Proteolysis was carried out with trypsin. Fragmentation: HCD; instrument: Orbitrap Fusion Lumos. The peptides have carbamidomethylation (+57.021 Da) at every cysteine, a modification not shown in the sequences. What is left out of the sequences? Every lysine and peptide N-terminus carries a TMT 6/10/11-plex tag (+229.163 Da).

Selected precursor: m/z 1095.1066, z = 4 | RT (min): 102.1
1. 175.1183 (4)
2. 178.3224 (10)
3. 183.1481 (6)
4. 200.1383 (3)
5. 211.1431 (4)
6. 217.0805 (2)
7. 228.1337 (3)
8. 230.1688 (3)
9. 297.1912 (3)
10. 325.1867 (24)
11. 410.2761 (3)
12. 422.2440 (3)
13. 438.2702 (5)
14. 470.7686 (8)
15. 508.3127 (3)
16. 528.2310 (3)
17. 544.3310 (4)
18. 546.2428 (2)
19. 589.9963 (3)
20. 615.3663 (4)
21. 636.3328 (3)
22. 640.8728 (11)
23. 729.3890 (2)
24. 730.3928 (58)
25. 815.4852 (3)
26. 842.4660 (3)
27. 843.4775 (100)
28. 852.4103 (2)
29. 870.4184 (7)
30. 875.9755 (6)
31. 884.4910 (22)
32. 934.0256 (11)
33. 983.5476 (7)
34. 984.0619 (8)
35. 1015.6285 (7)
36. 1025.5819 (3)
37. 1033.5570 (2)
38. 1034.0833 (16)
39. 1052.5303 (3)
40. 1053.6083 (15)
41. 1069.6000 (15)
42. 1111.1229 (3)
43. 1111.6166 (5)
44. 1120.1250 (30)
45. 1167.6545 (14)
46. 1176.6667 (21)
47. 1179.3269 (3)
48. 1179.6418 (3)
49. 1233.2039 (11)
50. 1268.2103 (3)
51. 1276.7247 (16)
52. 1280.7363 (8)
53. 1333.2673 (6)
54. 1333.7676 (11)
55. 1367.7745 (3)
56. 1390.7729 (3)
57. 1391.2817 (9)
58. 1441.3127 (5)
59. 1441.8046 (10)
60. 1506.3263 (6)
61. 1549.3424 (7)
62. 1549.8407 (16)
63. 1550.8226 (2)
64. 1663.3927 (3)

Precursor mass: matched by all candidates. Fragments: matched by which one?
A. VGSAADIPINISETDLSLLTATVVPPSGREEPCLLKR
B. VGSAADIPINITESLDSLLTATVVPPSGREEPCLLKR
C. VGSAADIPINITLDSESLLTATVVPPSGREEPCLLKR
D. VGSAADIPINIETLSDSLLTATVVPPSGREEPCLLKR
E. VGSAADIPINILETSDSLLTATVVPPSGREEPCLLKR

Pick A, VGSAADIPINISETDLSLLTATVVPPSGREEPCLLKR.

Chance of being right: 0.99
Interpreted peaks:
mz,ion
175.1183,y1
183.1481,int IP-CO
200.1383,int IN-CO
211.1431,int IP
217.0805,int SE
228.1337,int IN
230.1688,whole tag
325.1867,int PIN
438.2702,int IPIN
508.3127,y6 2+
544.3310,b4
589.9963,y13 3+
615.3663,b5
730.3928,b6
815.4852,a7
843.4775,b7
875.9755,y13-NH3 2+
884.4910,y13 2+
934.0256,y14 2+
1015.6285,y6
1034.0833,y16 2+
1053.6083,b9
1069.6000,y17 2+
1111.1229,y18-H2O 2+
1111.6166,y18-NH3 2+
1120.1250,y18 2+
1167.6545,b10
1176.6667,y19 2+
1233.2039,y20 2+
1268.2103,y21-NH3 2+
1276.7247,y21 2+
1280.7363,b11
1333.2673,y22 2+
1333.7676,y22 2+ isotope
1367.7745,b12
1390.7729,y23 2+
1391.2817,y23 2+ isotope
1441.3127,y24 2+
1441.8046,y24 2+ isotope
1549.3424,y26 2+
1549.8407,y26 2+ isotope